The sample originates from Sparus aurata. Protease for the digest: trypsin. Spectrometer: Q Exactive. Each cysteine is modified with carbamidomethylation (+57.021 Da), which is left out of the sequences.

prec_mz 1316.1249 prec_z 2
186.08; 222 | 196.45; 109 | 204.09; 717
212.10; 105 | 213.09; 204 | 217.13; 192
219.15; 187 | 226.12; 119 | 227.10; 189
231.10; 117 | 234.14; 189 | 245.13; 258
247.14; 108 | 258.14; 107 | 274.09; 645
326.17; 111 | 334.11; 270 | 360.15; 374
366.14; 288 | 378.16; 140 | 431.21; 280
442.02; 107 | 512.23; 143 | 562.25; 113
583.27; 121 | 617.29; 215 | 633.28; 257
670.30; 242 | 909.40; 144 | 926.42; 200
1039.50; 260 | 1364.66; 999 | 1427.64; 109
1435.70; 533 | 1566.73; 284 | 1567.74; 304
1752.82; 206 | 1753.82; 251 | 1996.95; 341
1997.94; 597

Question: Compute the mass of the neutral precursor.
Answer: 2630.235 Da [(m/z − 1.00728) × 2].

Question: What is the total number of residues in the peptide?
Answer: A total of 23 residues.

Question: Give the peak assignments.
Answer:
y2: 234.14
y4: 512.23
y5: 583.27
y6: 670.30
y8: 926.42
y9: 1039.50
y12: 1364.66
y13: 1435.70
y14: 1566.73
y15: 1752.82
y17: 1996.95
b2: 231.10
b3: 378.16
y8-NH3: 909.40
b2-H2O: 213.09
b3-H2O: 360.15
b6-H2O: 617.29
int. PF-CO: 217.13
int. FV-CO: 219.15
int. PE: 227.10
int. PF: 245.13
int. FV: 247.14
int. VGT: 258.14
int. PEV: 326.17
int. PFW: 431.21
int. PFWM: 562.25
int. PFWMA: 633.28
y14 isotope: 1567.74
y15 isotope: 1753.82
y17 isotope: 1997.94

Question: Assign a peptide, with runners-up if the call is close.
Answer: ETFVGTPFWMAPEVIQQSAYDSK
Confidence in the match: 99%

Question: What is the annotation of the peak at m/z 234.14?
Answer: m/z: 234.14 | Ion: y2 | Description: the last 2 residues (SK), charge 1+